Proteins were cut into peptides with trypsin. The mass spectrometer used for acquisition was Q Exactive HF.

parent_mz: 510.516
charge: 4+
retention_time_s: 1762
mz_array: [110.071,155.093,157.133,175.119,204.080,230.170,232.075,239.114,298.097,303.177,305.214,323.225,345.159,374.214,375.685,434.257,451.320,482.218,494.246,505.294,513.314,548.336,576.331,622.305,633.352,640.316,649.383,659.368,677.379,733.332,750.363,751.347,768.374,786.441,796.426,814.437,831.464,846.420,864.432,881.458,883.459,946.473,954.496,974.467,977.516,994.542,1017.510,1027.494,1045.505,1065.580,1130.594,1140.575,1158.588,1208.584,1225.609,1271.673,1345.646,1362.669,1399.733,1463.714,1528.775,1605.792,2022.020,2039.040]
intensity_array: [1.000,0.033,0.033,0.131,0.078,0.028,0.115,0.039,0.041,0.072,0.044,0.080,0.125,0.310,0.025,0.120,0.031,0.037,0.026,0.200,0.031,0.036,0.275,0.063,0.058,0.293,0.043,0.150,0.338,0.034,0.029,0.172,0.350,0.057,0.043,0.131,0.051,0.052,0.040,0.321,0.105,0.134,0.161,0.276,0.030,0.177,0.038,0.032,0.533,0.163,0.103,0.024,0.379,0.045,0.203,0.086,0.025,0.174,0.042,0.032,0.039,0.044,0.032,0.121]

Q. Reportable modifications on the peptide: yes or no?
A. Yes, as follows: a TMTpro tag on the N-terminus and carbamidomethylation on C6.

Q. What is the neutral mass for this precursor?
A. 2038.035 Da, calculated as (m/z − 1.00728) × 4.

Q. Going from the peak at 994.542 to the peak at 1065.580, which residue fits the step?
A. The spacing of 71.038 matches alanine (A), whose residue mass is 71.037.

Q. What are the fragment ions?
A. y1 +R = 175.119, y2 +Q = 303.177, y3 +A = 374.214, y5 +EH = 640.316, y6 +Q = 768.374, y7 +L = 881.458, y8 +L = 994.542, y9 +A = 1065.580, y10 +C(cam) = 1225.609, y11 +H = 1362.669, y12 +T = 1463.714, y14 +AA = 1605.792, b1 +(tmtpro)-E = 434.257, b2 +A = 505.294, b3 +A = 576.331, b4 +T = 677.379, b5 +H = 814.437, b6 +C(cam) = 974.467, b7 +A = 1045.505, b8 +L = 1158.588, b9 +L = 1271.673, b10 +Q = 1399.733, b11 +E = 1528.775, y4-NH3 = 494.246, y6-H2O = 750.363, y6-NH3 = 751.347, y6-H2O^2 = 375.685, y7-NH3 = 864.432, y8-NH3 = 977.516, y10-NH3 = 1208.584, y11-NH3 = 1345.646, b4-H2O = 659.368, b5-H2O = 796.426, b7-H2O = 1027.494, b8-H2O = 1140.575, a3 = 548.336, a4 = 649.383, a5 = 786.441, a6 = 946.473, a7 = 1017.510, a8 = 1130.594, parent = 2039.040, int(C(cam)A-CO) = 204.080, int(C(cam)A) = 232.075, int(TH) = 239.114, int(HC(cam)) = 298.097, int(C(cam)AL) = 345.159, int(HC(cam)AL) = 482.218, imm. H = 110.071, tag ion = 305.214

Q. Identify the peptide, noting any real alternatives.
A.
#1 (tmtpro)-EAATHC(cam)ALLQEHAQR 99%

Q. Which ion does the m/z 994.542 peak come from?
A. m/z 994.542 corresponds to y8, i.e. the last 8 residues (LLQEHAQR), charge 1+.

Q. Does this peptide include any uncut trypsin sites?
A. The peptide contains none.

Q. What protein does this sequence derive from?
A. SZT2 subunit of KICSTOR complex (Szt2, D3ZUQ8), residues 1287 to 1301.

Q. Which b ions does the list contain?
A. b1, b2, b3, b4, b5, b6, b7, b8, b9, b10 and b11.